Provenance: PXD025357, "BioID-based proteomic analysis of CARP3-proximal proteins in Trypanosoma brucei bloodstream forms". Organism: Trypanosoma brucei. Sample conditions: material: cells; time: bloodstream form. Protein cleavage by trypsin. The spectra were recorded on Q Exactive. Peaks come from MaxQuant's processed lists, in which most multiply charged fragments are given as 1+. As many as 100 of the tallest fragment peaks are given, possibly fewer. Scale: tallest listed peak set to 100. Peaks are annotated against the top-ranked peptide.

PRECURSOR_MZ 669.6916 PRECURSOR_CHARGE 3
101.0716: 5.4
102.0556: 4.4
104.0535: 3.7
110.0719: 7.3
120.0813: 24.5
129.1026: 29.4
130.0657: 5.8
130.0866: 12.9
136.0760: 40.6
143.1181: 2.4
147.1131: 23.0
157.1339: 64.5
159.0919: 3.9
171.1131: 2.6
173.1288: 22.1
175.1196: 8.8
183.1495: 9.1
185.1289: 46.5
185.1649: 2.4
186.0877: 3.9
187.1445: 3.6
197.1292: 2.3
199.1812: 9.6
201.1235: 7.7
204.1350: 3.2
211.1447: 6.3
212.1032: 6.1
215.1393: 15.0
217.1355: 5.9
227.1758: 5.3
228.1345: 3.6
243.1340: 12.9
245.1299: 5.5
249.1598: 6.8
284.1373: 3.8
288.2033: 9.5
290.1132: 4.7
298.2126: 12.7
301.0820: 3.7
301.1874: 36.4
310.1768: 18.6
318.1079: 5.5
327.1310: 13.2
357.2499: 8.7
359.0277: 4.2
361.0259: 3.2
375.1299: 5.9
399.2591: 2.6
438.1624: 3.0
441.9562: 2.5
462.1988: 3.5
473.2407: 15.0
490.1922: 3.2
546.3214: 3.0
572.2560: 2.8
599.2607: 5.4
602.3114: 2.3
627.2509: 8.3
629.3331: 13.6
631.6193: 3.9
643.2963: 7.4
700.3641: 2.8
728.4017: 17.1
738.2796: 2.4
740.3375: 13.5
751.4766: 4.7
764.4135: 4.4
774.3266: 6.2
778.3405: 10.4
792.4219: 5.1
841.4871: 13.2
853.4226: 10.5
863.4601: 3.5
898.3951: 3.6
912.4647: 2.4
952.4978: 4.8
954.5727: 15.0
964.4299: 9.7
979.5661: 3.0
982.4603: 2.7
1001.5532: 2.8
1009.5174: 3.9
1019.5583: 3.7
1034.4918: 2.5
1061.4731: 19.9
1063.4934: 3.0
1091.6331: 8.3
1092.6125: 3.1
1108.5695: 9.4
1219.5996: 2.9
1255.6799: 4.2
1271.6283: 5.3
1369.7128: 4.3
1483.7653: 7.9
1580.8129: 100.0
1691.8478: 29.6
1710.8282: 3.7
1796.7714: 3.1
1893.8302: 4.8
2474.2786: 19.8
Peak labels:
147.1131 y1 +K
310.1768 y2 +Y
473.2407 y3 +Y
629.3331 y5 +GV
728.4017 y6 +V
841.4871 y7 +I
954.5727 y8 +L
1091.6331 y9 +H
546.3214 y9^2+
1369.7128 y11 +DY
1483.7653 y12 +N
1580.8129 y13 +P
185.1289 b2 +AL
298.2126 b3 +L
129.1026 y1-H2O
130.0866 y1-NH3
1691.8478 y14-H2O
157.1339 a2
199.1812 int. LL-CO
212.1032 int. PN
215.1393 int. LE-CO
227.1758 int. LL
243.1340 int. LE
327.1310 int. PND
490.1922 int. PNDY
627.2509 int. PNDYH
740.3375 int. PNDYHL
102.0556 imm. E
110.0719 imm. H
136.0760 imm. Y
Putative peptide: ALLEPNDYHLIVGVYYK (almost certain, 99%)
Modified residues: none
Elemental formula: C96H143N21O26
Calculated monoisotopic mass: 2006.0513 Da
Bonds covered: 13 of 16
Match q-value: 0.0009
Source protein: Uncharacterized protein (Tb07.22O10.120, Q57XQ5)
Protein positions: 142-158
Observed mass: 2006.053 Da
Peptide ends: one end was not made by the enzyme
Order not fixed by the main ion series: A1-L2, D7-Y8, G13-V14